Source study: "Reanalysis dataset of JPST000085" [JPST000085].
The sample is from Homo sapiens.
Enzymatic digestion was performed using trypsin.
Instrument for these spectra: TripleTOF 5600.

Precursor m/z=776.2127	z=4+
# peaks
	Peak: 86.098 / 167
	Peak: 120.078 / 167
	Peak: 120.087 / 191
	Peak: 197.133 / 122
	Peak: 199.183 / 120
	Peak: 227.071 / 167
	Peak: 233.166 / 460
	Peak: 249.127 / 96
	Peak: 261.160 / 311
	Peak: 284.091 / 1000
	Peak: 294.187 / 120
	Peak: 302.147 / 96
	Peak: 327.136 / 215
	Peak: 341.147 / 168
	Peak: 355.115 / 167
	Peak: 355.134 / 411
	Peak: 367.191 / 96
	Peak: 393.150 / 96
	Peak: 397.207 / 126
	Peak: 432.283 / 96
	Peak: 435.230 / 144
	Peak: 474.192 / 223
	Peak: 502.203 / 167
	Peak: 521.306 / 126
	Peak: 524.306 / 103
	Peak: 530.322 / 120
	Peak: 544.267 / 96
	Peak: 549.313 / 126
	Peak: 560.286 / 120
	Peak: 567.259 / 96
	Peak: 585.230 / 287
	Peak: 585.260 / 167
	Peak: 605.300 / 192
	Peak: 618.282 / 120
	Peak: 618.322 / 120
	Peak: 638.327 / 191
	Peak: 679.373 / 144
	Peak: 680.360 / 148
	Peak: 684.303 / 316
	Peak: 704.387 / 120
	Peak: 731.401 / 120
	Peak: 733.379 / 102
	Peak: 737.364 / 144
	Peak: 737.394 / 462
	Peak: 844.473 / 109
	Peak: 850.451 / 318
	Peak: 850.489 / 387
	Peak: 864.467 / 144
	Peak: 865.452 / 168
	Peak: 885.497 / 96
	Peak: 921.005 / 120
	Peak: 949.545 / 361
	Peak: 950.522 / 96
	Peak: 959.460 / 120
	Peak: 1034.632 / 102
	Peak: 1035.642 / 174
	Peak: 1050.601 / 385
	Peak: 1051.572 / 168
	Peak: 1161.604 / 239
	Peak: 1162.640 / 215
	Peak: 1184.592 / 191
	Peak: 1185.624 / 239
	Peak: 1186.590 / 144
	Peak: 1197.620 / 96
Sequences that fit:
1. FFLLAIELSVIILGLAFGHLESKSSIKR, probability 60%
2. none of these, probability 40%
Precursor neutral mass: 3100.822 Da
Explained peaks: 86.098 = Imm-L/I; 521.306 = b4; 524.306 = y9^2; 1034.632 = y19^2